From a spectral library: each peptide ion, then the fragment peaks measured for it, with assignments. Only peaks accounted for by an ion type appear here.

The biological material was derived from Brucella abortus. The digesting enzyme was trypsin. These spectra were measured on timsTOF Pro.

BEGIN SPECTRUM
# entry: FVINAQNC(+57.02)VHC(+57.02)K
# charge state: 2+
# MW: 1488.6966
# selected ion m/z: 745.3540
| m/z | 相対強度 | 帰属 |
| :--- | :--- | :--- |
| 219.1501 | 2.7 | a2 |
| 229.1314 | 3.1 | b2-H2O |
| 247.1438 | 12.9 | b2 |
| 289.1335 | 5.8 | y2-H2O |
| 299.1712 | 2.0 | internal INA |
| 307.1443 | 13.1 | y2 |
| 360.2311 | 4.9 | b3 |
| 397.1641 | 6.4 | internal C(+57.02)VH |
| 403.1412 | 2.1 | internal QNC(+57.02) |
| 444.2054 | 18.7 | y3 |
| 457.2429 | 6.1 | b4-NH3 |
| 464.6910 | 3.1 | y7-NH3^2 |
| 473.2091 | 1.9 | y7^2 |
| 474.2723 | 6.6 | b4 |
| 528.2822 | 2.5 | b5-NH3 |
| 543.2735 | 6.9 | y4 |
| 545.3080 | 14.8 | b5 |
| 557.2338 | 2.2 | y9-NH3^2 |
| 613.7705 | 5.4 | y10-NH3^2 |
| 655.3545 | 2.2 | b6-H2O |
| 703.3079 | 9.3 | y5 |
| 817.3439 | 24.3 | y6 |
| 928.3721 | 7.9 | y7-NH3 |
| 945.4048 | 25.3 | y7 |
| 1016.4397 | 26.3 | y8 |
| 1029.4789 | 2.2 | b9-NH3 |
| 1113.4640 | 6.4 | y9-NH3 |
| 1130.4843 | 66.1 | y9 |
| 1183.5671 | 2.6 | b10 |
| 1226.5278 | 4.8 | y10-NH3 |
| 1243.5679 | 85.4 | y10 |
| 1489.7034 | 100.0 | precursor |
END SPECTRUM
Chance of being right: 0.99

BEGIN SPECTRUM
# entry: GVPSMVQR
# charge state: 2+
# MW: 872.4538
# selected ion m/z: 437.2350
| m/z | 相対強度 | 帰属 |
| :--- | :--- | :--- |
| 286.1477 | 5.8 | y2-NH3 |
| 298.1203 | 1.9 | internal PSM-H2O |
| 303.1774 | 6.2 | y2 |
| 316.1342 | 5.7 | internal PSM |
| 350.1870 | 2.7 | y6-H2O^2 |
| 359.1880 | 15.1 | y6^2 |
| 385.2155 | 1.7 | y3-NH3 |
| 402.2440 | 13.8 | y3 |
| 516.2580 | 1.7 | y4-NH3 |
| 533.2867 | 41.7 | y4 |
| 602.3093 | 2.2 | y5-H2O |
| 603.2891 | 2.1 | y5-NH3 |
| 620.3210 | 100.0 | y5 |
| 681.3443 | 1.4 | b7-H2O |
| 699.3656 | 4.5 | y6-H2O |
| 717.3727 | 57.0 | y6 |
END SPECTRUM
Chance of being right: 0.99